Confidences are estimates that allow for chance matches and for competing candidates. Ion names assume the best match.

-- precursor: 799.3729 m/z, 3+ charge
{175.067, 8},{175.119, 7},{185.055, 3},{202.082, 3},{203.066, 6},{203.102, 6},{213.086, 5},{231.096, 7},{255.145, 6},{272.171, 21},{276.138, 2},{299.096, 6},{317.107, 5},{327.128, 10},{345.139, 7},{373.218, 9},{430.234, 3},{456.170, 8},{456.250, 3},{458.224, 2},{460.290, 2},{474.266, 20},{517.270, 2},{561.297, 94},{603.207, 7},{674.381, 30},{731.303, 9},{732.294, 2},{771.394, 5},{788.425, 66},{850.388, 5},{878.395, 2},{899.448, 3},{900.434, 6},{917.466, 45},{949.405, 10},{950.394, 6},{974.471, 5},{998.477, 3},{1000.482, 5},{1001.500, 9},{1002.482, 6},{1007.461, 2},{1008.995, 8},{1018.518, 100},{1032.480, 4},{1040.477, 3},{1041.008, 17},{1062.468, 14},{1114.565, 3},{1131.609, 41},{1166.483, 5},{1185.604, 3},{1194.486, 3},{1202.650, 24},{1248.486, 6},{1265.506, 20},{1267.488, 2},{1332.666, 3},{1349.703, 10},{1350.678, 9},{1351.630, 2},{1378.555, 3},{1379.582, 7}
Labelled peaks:
175.119,y(1)
272.171,y(2)
373.218,y(3)
474.266,y(4)
561.297,y(5)
674.381,y(6)
788.425,y(7)
917.466,y(8)
1018.518,y(9)
1131.609,y(10)
1349.703,y(12)
203.066,b(2)
317.107,b(3)
1265.506,b(11)
255.145,y(2)-NH3
456.250,y(4)-H2O
771.394,y(7)-NH3
899.448,y(8)-H2O
900.434,y(8)-NH3
1001.500,y(9)-NH3
1114.565,y(10)-NH3
1185.604,y(11)-NH3
1332.666,y(12)-NH3
185.055,b(2)-H2O
299.096,b(3)-H2O
1248.486,b(11)-NH3
202.082,internal-SN
203.102,internal-TT
213.086,internal-PD
231.096,internal-TE
276.138,internal-M[+15.9949]K
327.128,internal-NPD
345.139,internal-TEN
456.170,internal-PDNE
458.224,internal-ITEN
460.290,internal-KFAI
603.207,internal-PDNEM[+15.9949]
731.303,internal-PDNEM[+15.9949]K
Likeliest peptide: DSNPDNEM[+15.9949]KFAITENLSTTPR
Match probability: 99%
Chemical formula: C99H158N28O39S
Monoisotopic mass: 2395.0962 Da
Cleavages seen: 13 of 20
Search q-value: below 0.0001
Protein's organism: Sordaria macrospora
Order taken from the database: D1-S2, P4-K9, F10-A11

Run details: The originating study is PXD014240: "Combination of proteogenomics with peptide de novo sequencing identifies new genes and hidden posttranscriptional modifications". The sample comes from Sordaria macrospora. The proteins underwent trypsin digestion.